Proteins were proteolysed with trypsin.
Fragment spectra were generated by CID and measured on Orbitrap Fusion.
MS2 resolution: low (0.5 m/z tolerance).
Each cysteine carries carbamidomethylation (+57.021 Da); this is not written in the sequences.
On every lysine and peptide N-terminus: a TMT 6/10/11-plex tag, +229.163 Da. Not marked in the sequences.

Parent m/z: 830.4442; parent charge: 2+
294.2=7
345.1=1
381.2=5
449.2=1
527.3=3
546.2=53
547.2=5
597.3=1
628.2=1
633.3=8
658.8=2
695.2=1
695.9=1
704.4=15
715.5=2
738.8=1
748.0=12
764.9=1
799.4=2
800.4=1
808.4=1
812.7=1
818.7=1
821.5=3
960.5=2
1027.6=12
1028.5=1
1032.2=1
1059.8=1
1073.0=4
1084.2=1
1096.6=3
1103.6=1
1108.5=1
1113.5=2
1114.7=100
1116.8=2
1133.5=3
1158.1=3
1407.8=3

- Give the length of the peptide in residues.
  Peptide length = 14 residues.

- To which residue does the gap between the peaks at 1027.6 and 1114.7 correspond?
  Measured gap 87.1 versus residue mass 87.0: a match to serine (S).

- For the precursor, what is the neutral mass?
  By the relation M = (m/z − 1.00728) × 2, M is 1658.874 Da.

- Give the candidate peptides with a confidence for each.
  SPITGNDLSPPVSF
Confidence in the match: 0.99

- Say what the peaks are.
  449.2 is y4; 546.2 is y5; 633.3 is y6; 1133.5 is y11; 527.3 is b3; 799.4 is b6; 1027.6 is b8; 1114.7 is b9; 1407.8 is b12; 1096.6 is b9-H2O; 821.5 is p-H2O++; 547.2 is y5 13C; 1028.5 is b8 13C

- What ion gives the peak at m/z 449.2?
  m/z 449.2 is labelled y4, which refers to the last 4 residues (PVSF), charge 1+.